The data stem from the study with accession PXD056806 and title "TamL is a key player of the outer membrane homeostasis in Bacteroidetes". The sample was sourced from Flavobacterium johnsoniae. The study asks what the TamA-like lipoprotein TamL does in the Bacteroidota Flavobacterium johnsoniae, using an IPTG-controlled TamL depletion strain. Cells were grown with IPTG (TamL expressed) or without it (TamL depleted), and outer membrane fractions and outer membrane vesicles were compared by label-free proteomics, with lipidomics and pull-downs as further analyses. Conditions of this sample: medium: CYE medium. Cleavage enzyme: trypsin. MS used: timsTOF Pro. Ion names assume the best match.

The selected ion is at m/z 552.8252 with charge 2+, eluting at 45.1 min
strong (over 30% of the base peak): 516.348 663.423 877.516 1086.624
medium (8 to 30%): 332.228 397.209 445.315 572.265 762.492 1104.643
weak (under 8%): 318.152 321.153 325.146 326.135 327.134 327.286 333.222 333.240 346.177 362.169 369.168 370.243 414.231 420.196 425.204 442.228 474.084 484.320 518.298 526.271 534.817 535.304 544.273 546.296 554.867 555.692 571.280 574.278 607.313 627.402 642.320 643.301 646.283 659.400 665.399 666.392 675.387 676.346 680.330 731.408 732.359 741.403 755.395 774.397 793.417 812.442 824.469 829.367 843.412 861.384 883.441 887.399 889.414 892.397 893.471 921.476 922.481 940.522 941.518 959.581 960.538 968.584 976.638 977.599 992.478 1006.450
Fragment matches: 325.146 [b3-H2O+], 326.135 [b3-NH3+], 332.228 [y3+], 362.169 [int DVF], 370.243 [int AIGK], 425.204 [b4-NH3+], 442.228 [b4+], 445.315 [y4+], 516.348 [y5+], 571.280 [b5-H2O+], 572.265 [b5-NH3+], 642.320 [b6-H2O+], 643.301 [b6-NH3+], 663.423 [y6+], 755.395 [b7-H2O+], 762.492 [y7+], 812.442 [b8-H2O+], 877.516 [y8+], 940.522 [b9-H2O+], 941.518 [b9-NH3+], 1104.643 [precursor+]
Proposed sequence: QVDVFAIGKK, firm, 99%
Modifications: none | Elemental formula: C51H85N13O14 | Share of listed intensity explained: 50% | Cleavages seen: 6 of 9 | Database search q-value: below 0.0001 | From protein: ATP synthase gamma chain (atpG, A5FL19) | Position in protein: 111-120 | Measured neutral mass: 1103.636 Da